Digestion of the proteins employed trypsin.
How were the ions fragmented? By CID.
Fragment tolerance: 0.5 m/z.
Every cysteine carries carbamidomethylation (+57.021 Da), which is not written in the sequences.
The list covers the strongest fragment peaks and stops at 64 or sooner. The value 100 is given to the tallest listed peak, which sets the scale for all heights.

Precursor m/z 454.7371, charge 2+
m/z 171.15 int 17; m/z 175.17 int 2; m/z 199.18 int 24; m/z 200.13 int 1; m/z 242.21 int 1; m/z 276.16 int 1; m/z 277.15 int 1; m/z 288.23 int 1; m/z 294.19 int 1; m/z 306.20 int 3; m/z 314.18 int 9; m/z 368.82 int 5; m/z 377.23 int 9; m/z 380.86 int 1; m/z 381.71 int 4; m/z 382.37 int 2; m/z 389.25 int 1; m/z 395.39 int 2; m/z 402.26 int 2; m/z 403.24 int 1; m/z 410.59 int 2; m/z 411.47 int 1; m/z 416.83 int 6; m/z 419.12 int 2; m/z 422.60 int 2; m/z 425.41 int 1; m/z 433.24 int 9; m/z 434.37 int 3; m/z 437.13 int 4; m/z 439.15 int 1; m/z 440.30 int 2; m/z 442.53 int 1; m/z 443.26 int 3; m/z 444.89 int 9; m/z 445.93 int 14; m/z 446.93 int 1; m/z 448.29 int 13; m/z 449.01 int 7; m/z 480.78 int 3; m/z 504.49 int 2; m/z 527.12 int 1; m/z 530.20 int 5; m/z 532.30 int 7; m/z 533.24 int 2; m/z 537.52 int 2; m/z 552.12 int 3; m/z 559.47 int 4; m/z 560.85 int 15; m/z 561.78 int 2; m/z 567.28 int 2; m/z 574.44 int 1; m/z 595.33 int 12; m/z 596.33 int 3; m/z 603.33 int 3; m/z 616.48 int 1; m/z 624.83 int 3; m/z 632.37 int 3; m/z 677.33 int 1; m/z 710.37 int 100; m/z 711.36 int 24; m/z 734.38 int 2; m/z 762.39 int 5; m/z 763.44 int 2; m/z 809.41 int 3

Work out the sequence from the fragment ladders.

The precursor ion (m/z 454.7371, charge 2+) has a neutral mass of 907.460 Da.

y series | from C-terminus | start H2O + H+ (19.018):
y1 175.17: +156.15 = R
y2 306.20: +131.03 = M
y3 377.23: +71.03 = A
y4 448.29: +71.06 = A
y5 595.33: +147.04 = F
y6 710.37: +115.04 = D
y7 809.41: +99.04 = V
Remainder from the last y ion to MH+: 99.06 = V

Starting from a proton (1.007), the b series reads from the N-terminus:
b2 199.18: +198.17 = a gap that could be P + T, or V + V
b3 314.18: +115.00 = D
b5 532.30: +218.12 = a gap that could be A + F, or A + M(+15.99), or M + S
b6 603.33: +71.03 = A
b7 734.38: +131.05 = M
From the final b ion to the whole peptide (MH+ minus water): 156.08 = R

This spectrum was matched to VVDFAAMR, which has a computed mass of 907.459 Da.

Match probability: 99%
Peak identities:
- y6, 710.37
- b2, 199.18
- y6 13C, 711.36
- a2, 171.15
- parent-H2O++, 445.93
- y4, 448.29
- y5, 595.33
- b3, 314.18
- y3, 377.23
- a4, 433.24
- b5, 532.30
- b6, 603.33
- y2, 306.20
- b4-H2O, 443.26
- y7, 809.41
- y5 13C, 596.33
- b7, 734.38
- b5 13C, 533.24
- y1, 175.17